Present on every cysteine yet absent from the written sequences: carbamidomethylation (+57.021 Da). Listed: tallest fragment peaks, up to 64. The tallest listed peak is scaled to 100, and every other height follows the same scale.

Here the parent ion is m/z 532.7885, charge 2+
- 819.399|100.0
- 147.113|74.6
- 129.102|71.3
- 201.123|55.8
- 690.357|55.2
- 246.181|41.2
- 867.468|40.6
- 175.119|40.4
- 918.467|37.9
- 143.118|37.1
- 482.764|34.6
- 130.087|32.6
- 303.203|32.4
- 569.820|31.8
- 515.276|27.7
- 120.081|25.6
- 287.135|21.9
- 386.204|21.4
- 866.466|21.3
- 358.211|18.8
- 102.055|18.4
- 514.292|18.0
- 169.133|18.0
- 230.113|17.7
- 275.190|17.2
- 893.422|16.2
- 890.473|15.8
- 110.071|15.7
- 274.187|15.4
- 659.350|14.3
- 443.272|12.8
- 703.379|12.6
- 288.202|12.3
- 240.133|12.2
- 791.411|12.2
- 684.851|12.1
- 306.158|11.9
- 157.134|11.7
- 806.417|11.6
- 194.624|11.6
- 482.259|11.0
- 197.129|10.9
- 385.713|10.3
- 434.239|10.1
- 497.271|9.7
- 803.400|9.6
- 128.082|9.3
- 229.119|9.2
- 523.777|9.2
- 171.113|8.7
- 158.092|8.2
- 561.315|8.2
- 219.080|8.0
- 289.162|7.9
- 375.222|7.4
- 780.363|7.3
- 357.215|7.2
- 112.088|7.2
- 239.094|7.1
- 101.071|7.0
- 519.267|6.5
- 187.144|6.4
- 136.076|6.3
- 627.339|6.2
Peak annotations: 819.399 is b7; 147.113 is y1; 129.102 is y1-H2O; 690.357 is b6; 246.181 is y2; 918.467 is b8; 130.087 is y1-NH3; 120.081 is imm. F; 102.055 is imm. E; 890.473 is a8; 375.222 is y3; 357.215 is y3-H2O; 112.088 is imm. R-NH3
Candidate: RALSFDEVK
Confidence: probable
Modified residues: none | Monoisotopic mass: 1063.5662 Da | Error: -3.5 ppm | Intensity explained: 38% | Backbone bonds with an ion: 3 of 8 | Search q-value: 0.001 | From protein: site-specific DNA-methyltransferase (adenine-specific) (RL4665, Q1MA91) | Position in protein: 1013-1021 | Protein's organism: Rhizobium johnstonii

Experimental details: Digestion of the proteins employed trypsin. Fragment spectra were generated by HCD and measured on Orbitrap Exploris 480.